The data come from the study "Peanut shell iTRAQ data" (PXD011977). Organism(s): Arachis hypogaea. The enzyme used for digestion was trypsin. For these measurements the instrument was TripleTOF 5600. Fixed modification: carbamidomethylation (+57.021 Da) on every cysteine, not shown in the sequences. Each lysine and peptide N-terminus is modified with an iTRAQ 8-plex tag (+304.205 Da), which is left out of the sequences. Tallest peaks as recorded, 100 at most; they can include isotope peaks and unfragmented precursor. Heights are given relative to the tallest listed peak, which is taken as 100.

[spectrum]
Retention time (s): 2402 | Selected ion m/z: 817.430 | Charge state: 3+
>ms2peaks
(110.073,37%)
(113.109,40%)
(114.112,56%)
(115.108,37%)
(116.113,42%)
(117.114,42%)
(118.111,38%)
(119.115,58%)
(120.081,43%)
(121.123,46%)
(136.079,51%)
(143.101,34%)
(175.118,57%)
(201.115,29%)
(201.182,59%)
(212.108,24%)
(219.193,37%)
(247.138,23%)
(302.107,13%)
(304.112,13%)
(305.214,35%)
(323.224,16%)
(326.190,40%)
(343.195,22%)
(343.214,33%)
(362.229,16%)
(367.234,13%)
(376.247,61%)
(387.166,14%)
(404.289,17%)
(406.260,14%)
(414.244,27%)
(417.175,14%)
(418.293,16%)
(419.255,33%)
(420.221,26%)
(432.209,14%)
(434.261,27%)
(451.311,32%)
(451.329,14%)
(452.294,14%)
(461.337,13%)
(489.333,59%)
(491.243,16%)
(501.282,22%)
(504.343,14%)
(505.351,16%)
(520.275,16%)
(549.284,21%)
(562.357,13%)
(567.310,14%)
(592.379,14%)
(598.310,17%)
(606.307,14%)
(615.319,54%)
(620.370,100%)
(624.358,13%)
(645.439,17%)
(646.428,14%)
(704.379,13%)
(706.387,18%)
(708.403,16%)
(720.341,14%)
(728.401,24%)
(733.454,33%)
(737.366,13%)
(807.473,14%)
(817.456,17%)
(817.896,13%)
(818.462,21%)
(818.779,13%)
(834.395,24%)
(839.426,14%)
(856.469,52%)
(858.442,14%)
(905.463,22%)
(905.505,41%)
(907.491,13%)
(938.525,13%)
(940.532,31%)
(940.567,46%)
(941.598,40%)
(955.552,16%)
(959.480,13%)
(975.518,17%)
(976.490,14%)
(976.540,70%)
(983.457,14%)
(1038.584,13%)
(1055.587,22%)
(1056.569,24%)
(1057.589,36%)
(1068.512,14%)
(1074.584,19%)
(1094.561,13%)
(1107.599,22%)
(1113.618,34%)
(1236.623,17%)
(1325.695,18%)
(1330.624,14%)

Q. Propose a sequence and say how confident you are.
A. AIMIGDAMETGTVQINSAPAR
How sure: 99%

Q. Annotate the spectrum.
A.
ion	m/z
tag reporter	113.109
tag reporter	114.112
tag reporter	115.108
tag reporter	116.113
tag reporter	117.114
tag reporter	118.111
tag reporter	119.115
tag reporter	121.123
y1	175.118
tag ion	305.214
y3	343.214
b1	376.247
y4	414.244
y8-NH3^2	420.221
a2	461.337
b2	489.333
y5	501.282
y10-NH3^2	520.275
a3	592.379
y6	615.319
b3	620.370
y7	728.401
b4	733.454
y8-NH3	839.426
y8	856.469
b6	905.505
b7	976.540
y10-H2O	1038.584
y10	1056.569
b8	1107.599
b9	1236.623
y13-H2O	1325.695

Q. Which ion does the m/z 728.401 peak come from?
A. m/z 728.401 corresponds to y7, i.e. the last 7 residues (INSAPAR), charge 1+.

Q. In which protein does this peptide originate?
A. NADP-dependent glyceraldehyde-3-phosphate dehydrogenase (Ahy_B01g055207, A0A445AVK1), residues 431 to 451.

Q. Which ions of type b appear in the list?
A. b1, b2, b3, b4, b6, b7, b8 and b9.

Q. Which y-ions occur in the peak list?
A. y1, y3, y4, y5, y6, y7, y8 and y10.